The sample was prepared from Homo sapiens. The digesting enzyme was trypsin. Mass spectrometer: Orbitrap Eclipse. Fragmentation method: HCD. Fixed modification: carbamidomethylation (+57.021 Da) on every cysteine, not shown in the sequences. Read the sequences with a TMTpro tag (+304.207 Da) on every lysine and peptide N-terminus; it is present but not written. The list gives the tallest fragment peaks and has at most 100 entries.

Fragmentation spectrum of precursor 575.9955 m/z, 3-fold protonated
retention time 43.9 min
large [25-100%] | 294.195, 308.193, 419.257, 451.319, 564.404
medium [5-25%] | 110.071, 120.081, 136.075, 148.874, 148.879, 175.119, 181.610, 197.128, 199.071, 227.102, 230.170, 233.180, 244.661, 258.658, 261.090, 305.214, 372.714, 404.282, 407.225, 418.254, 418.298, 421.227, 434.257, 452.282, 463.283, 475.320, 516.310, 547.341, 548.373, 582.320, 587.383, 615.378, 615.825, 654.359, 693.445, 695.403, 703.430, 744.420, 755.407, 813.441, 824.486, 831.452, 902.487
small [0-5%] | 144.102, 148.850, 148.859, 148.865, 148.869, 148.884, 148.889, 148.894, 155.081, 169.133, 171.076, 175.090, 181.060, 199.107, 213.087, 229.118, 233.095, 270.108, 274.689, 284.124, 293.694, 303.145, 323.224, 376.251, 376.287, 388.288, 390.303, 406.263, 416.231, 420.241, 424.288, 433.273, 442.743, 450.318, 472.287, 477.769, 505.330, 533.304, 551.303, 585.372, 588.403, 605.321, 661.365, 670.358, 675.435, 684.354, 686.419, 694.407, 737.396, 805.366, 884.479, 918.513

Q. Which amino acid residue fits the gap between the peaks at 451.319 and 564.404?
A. The gap is 113.085, which matches leucine or isoleucine (L/I), residue mass 113.084.

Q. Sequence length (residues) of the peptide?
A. It contains 10 residues.

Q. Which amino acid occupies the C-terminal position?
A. K, lysine.

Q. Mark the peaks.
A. [(451.319, "y1"), (564.404, "y2"), (693.445, "y3"), (824.486, "y4"), (654.359, "y9²⁺"), (419.257, "b1"), (516.310, "b2"), (615.378, "b3"), (744.420, "b4"), (831.452, "b5"), (902.487, "b6"), (675.435, "y3-H2O"), (813.441, "b5-H2O"), (884.479, "b6-H2O"), (587.383, "a3"), (305.214, "tag ion")]

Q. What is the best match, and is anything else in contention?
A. NPVESAMELK - 0.99

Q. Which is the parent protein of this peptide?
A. Cysteine-rich protein 2-binding protein (KAT14, Q9H8E8), residues 250 to 259.